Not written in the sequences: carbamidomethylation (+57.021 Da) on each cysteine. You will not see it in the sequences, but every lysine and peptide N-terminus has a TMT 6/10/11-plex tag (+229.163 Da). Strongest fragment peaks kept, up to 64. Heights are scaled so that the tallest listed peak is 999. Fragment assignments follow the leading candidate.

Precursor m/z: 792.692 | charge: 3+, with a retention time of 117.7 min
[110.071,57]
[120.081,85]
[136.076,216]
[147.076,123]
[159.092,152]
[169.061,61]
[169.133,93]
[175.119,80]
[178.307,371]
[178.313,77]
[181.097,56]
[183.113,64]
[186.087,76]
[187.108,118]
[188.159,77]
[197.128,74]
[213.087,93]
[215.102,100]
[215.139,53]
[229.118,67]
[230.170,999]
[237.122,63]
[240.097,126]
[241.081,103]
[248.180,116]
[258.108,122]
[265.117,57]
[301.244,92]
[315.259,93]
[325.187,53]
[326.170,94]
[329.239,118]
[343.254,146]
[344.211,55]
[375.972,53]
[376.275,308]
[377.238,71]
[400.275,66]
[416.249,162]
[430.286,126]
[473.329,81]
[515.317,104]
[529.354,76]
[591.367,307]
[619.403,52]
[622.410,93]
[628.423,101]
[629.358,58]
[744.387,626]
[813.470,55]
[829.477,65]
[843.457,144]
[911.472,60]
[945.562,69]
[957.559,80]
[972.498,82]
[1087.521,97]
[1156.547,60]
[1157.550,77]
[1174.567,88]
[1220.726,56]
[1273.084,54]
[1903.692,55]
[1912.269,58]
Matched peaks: y1 +Q = 147.076, b1 +W = 416.249, b2 +V = 515.317, b3 +N = 629.358, b4 +D = 744.387, b5 +V = 843.457, b6 +E = 972.498, b7 +D = 1087.521, b8 +S = 1174.567, y2-H2O = 258.108, b8-H2O = 1156.547, imm Y = 136.076, imm W = 159.092, intact tag = 230.170, b8-H2O 13C = 1157.550
Likeliest peptide: WVNDVEDSYGQQWTYEQ [0.99]
PTMs: only the fixed ones | Calculated monoisotopic mass: 2375.0545 Da | Share of listed intensity explained: 40% | Bonds covered: 9 of 16 | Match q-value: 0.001 | Source protein: Sodium/potassium-transporting ATPase subunit alpha-1 (Atp1a1, Q8VDN2) | Organism: Mus musculus | Observed mass: 2375.054 Da

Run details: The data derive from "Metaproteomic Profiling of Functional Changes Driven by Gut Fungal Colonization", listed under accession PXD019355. Biological source: Mus musculus. Sample details: material: jejunal tissue. The enzyme used for digestion was trypsin. Fragment spectra were generated by HCD and measured on Orbitrap Fusion Lumos.